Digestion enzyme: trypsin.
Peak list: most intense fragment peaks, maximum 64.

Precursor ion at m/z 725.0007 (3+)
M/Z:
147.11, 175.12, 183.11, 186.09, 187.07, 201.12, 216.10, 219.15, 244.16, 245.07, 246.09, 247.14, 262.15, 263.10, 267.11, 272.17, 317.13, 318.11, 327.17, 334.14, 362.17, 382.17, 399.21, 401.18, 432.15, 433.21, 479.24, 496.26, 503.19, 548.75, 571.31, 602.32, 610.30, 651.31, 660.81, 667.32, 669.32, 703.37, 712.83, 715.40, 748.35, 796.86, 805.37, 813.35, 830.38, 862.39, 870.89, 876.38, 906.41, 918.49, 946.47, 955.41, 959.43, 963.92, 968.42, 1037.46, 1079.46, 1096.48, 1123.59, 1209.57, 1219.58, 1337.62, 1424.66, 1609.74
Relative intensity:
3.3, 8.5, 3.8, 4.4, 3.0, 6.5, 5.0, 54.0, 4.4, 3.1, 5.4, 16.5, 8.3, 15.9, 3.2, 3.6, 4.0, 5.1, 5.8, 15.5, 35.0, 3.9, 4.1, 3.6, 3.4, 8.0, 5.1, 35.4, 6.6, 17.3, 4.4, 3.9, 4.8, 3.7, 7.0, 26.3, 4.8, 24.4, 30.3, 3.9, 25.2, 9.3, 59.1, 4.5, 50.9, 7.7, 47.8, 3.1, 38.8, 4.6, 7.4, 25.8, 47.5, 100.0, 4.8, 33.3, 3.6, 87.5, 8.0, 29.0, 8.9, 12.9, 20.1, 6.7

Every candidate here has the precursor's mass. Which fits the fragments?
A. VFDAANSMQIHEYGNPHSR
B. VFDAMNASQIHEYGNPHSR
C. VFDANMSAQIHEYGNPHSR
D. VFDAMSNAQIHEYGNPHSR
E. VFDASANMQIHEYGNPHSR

B, which is VFDAMNASQIHEYGNPHSR. Number of matched b and y ions: 20 for A, 25 for B, 21 for C, 22 for D and 20 for E.

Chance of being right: 0.99
Peak labels:
mz,ion
175.12,y1
186.09,internal NA
187.07,internal DA
216.10,internal SQ
219.15,a2
246.09,internal MN
247.14,b2
262.15,y2
263.10,internal FD
267.11,internal HE
317.13,internal AMN
318.11,internal DAM
334.14,internal FDA
362.17,b3
399.21,y3
401.18,internal NASQ
432.15,internal DAMN
433.21,b4
479.24,y4-NH3
496.26,y4
548.75,y9^2
610.30,y5
660.81,y11-NH3^2
667.32,y6
669.32,y11^2
712.83,y12^2
748.35,y13^2
796.86,y14-NH3^2
805.37,y14^2
813.35,y7-NH3
830.38,y7
862.39,y15-NH3^2
870.89,y15^2
906.41,y16^2
955.41,y17-NH3^2
959.43,y8
963.92,y17^2
1037.46,y18^2
1079.46,y9-NH3
1096.48,y9
1209.57,y10
1337.62,y11
1424.66,y12
1609.74,y14